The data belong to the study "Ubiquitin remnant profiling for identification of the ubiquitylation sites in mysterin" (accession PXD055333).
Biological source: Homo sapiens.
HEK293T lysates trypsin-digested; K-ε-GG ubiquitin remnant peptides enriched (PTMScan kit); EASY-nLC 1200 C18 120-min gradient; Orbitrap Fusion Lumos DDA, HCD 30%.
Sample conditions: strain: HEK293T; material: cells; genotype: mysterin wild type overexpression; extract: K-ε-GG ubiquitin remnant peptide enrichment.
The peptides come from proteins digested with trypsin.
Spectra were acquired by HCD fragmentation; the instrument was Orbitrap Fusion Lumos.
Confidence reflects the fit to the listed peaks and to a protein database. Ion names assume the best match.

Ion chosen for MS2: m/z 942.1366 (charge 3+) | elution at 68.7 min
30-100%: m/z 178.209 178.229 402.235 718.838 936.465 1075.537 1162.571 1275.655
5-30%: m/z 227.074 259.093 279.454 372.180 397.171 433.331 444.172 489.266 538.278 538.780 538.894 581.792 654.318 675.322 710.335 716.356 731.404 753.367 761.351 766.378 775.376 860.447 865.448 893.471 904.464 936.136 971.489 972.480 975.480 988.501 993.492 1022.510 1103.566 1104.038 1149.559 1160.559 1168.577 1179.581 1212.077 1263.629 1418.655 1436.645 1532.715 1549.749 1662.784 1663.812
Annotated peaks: 402.235: y4, 489.266: y5, 731.404: y6, 860.447: y7, 988.501: y8, 1075.537: y9, 538.278: y9²⁺, 1162.571: y10, 581.792: y10²⁺, 1275.655: y11, 865.448: b8, 993.492: b9, 654.318: b12²⁺, 1436.645: b13, 718.838: b13²⁺, 1549.749: b14, 775.376: b14²⁺, 1168.577: b20²⁺, 1212.077: b21²⁺, 971.489: y8-NH3, 397.171: b4-H2O, 975.480: b9-H2O, 1160.559: b11-H2O, 1418.655: b13-H2O, 710.335: b13-NH3²⁺, 1532.715: b14-NH3, 766.378: b14-H2O²⁺, 936.136: precursor-H2O³⁺, 936.465: precursor-NH3³⁺, 259.093: internal EE, 372.180: internal EEL, 444.172: internal GQEE, 538.780: y9²⁺+i
Candidates:
1) EGLDISHLQGQEELLSSQEK(+114.04)SPGTK (confidence 0.99)
Modifications: a diglycine remnant of ubiquitin on K20
Calculated monoisotopic mass: 2823.3886 Da
Precursor mass error: -0.2 ppm
Matched intensity: 69%
Bond coverage: 12 of 24
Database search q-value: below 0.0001
Protein match: Solute carrier family 12 member 2 (SLC12A2, P55011)
Position in protein: 924-948
Species: Homo sapiens
Neutral mass: 2823.388 Da